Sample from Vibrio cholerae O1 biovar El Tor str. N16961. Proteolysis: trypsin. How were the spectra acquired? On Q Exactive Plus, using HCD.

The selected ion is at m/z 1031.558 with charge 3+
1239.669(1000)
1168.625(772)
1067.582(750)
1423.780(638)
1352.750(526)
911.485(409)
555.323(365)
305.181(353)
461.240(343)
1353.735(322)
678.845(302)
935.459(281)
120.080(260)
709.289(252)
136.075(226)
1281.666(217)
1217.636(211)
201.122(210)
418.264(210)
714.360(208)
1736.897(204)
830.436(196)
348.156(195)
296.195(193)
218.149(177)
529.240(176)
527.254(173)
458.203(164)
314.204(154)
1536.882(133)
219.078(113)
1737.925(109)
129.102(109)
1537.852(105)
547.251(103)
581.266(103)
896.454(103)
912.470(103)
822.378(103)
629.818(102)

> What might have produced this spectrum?
ISIM[Oxidation]AGAGINAQNVAEIALATGVNELHLSAK
P(correct): 0.90

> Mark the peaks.
218.149 y2 | 305.181 y3 | 418.264 y4 | 555.323 y5 | 911.485 y8 | 1067.582 y10 | 1168.625 y11 | 1239.669 y12 | 1352.750 y13 | 1423.780 y14 | 1536.882 y15 | 201.122 b2 | 314.204 b3 | 461.240 b4 | 830.436 b9 | 129.102 y1-18 | 296.195 b3-18 | 219.078 internal-M[Oxidation]A | 348.156 internal-SIM[Oxidation]

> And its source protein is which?
PF03932 family protein CutC (cutC, Q9KU00), residues 175 to 205.